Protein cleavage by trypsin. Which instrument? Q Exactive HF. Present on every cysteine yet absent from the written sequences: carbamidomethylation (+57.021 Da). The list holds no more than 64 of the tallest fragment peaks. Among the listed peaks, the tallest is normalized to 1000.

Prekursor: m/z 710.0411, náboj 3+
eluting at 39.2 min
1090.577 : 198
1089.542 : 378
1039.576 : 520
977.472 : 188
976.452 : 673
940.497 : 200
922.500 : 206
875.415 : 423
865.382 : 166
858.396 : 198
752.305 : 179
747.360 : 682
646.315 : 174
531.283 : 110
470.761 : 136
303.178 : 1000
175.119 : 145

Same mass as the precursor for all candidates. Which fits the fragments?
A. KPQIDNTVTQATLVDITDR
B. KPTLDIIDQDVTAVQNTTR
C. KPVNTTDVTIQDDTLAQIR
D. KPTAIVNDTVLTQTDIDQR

Selected: D, KPTAIVNDTVLTQTDIDQR. b and y ions matched: 1 for A, 1 for B, 1 for C and 11 for D.

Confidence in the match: strong, 90%
Annotation:
303.178 → y2
747.360 → y6
976.452 → y8
1039.576 → b10
875.415 → y7
1089.542 → y9
922.500 → b9-H2O
940.497 → b9
858.396 → y7-NH3
646.315 → y5
175.119 → y1
470.761 → b9(2+)
531.283 → y4